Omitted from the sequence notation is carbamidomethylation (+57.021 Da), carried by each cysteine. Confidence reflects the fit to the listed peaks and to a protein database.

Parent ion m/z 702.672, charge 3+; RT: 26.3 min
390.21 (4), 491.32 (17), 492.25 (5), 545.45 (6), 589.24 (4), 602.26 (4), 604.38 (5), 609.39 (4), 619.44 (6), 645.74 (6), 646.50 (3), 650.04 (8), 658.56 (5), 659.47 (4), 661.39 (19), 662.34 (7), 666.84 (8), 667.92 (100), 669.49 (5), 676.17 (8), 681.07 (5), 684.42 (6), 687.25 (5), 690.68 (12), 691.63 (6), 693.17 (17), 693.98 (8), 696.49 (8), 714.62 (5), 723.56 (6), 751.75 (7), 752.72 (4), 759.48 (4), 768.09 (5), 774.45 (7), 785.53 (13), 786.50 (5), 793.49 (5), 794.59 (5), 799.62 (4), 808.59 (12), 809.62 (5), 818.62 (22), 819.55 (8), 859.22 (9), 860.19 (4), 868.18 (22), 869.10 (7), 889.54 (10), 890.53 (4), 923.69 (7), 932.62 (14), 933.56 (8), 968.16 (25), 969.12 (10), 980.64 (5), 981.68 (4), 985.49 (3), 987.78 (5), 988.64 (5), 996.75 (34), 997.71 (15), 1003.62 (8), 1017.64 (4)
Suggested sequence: MDKVDISDNAQDLGITENK 99%
Modifications: none
Matched intensity: 19%
Cleavages seen: 8 of 18
Order not fixed by the main ion series: M1-D5, I6-A10, E17-K19
Ions assigned: 390.21 is y3; 491.32 is y4; 492.25 is y4 isotope; 589.24 is b5; 604.38 is y5; 661.39 is y6; 662.34 is y6 isotope; 684.42 is b6-H2O; 759.48 is y14²⁺; 774.45 is y7; 808.59 is b15²⁺; 859.22 is b16²⁺; 889.54 is y8; 890.53 is y8 isotope; 1017.64 is y9

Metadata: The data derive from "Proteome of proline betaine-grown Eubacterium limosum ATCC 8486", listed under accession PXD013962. The biological source of the sample is Eubacterium limosum. Sample conditions: strain: ATCC 8486; material: cells; medium: defined medium with 50 mM proline betaine; treatment: growth substrate proline betaine. Digestion was done with trypsin. Spectrometer: Orbitrap Fusion. Fragments were measured at unit resolution, so match them within 0.5 m/z.